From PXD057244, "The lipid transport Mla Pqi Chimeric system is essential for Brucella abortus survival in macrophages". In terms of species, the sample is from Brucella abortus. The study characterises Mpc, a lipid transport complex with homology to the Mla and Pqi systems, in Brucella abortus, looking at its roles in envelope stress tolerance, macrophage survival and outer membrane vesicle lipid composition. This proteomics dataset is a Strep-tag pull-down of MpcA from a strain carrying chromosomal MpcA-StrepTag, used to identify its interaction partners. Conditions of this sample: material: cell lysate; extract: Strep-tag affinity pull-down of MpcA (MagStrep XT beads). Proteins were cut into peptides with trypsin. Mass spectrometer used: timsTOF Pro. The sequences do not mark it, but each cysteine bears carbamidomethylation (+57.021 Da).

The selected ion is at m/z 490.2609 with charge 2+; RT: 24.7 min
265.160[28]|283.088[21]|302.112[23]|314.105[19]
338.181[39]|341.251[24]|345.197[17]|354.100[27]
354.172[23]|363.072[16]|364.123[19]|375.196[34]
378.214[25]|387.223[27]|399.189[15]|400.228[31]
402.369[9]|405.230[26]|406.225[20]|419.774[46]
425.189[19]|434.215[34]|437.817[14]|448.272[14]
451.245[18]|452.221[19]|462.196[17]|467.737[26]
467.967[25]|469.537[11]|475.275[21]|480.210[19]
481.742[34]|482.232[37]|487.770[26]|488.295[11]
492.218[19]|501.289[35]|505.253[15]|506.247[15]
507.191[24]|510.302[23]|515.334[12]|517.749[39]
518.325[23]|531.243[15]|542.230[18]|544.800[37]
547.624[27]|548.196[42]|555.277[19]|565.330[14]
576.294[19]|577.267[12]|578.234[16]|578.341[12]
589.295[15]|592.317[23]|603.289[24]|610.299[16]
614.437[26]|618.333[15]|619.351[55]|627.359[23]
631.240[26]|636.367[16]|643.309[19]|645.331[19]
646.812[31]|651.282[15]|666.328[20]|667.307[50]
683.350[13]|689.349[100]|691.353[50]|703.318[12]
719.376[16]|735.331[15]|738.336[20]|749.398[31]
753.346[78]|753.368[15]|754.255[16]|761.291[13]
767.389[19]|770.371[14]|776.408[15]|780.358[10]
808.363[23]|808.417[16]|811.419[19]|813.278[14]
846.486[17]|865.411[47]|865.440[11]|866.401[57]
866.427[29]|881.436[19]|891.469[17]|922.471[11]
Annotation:
ion	m/z
y4	452.22
y7	753.35
y8	866.43
y4-H2O	434.22
y7-CH4SO	689.35
y7-H2O	735.33
precursor-NH3 2+	481.74
Peptide matches: {"LLSDVTGM[+15.9949]K": "90%"}
Share of listed intensity explained: 13%
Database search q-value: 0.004
Source protein: ParB, chromosome partitioning protein ParB (parB, Q57AK0)
Position in protein: 254-262
Taxon: Brucella abortus
Measured neutral mass: 978.507 Da